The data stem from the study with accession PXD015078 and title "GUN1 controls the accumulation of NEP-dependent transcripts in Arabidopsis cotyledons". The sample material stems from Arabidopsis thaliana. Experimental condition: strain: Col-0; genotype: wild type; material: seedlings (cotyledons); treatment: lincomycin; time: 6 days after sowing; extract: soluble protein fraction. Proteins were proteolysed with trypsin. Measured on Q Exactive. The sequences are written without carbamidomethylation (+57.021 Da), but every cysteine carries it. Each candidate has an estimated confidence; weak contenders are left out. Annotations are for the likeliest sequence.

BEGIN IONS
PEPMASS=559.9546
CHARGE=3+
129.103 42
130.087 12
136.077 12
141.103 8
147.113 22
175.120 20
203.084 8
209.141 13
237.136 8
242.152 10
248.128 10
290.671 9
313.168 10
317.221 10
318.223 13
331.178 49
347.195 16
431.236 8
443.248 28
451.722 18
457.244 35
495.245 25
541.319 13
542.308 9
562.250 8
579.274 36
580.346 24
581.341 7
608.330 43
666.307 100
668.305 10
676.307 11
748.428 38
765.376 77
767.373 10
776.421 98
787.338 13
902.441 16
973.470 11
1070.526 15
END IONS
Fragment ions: [(175.12, "y1"), (209.14, "HV-CO internal"), (237.14, "HV internal"), (248.13, "b4 2+"), (451.72, "y7 2+"), (457.24, "b8 2+"), (495.25, "b4"), (562.25, "y4-NH3"), (579.27, "y4"), (608.33, "b5"), (666.31, "y5"), (748.43, "a7"), (765.38, "y6"), (776.42, "b7"), (902.44, "y7"), (973.47, "y8"), (1070.53, "y9")]
Leading candidate: RHSNIPAHVSPCFR
Confidence: 99%
Calculated monoisotopic mass: 1676.8318 Da | Mass error: +6.1 ppm | Share of listed intensity explained: 62% | Bonds covered: 8 of 13 | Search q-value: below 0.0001 | Precursor neutral mass: 1676.842 Da | Order not shown by the fragments: R1-N4, P11-F13